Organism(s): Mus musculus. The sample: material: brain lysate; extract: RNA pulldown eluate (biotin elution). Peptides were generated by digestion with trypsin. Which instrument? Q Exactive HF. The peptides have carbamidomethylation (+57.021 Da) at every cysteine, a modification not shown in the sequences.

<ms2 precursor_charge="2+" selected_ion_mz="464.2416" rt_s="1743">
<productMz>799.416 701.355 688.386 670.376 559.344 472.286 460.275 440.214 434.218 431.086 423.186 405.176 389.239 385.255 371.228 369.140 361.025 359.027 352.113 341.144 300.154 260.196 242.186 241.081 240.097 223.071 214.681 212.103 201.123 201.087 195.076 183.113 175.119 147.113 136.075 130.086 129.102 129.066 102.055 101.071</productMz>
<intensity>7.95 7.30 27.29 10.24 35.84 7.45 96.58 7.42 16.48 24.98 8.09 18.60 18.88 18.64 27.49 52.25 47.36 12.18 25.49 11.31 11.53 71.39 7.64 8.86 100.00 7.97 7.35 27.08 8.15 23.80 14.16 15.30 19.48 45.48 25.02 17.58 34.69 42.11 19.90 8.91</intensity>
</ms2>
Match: (-17.03)-QQLDAEIK, probability 0.50; (-17.03)-QQLDAIEK, probability 0.25
Precursor neutral mass: 926.469 Da
Peak labels (first sequence): 101.071 is Q immonium, 102.055 is E immonium, 129.102 is y1-H2O, 130.086 is y1-NH3, 147.113 is y1, 201.087 is int. AE, 212.103 is a2, 223.071 is b2-NH3, 240.097 is b2, 242.186 is y2-H2O, 260.196 is y2, 300.154 is int. LDA, 371.228 is y3-H2O, 389.239 is y3, 460.275 is y4, 670.376 is y6-H2O, 688.386 is y6, 799.416 is y7-NH3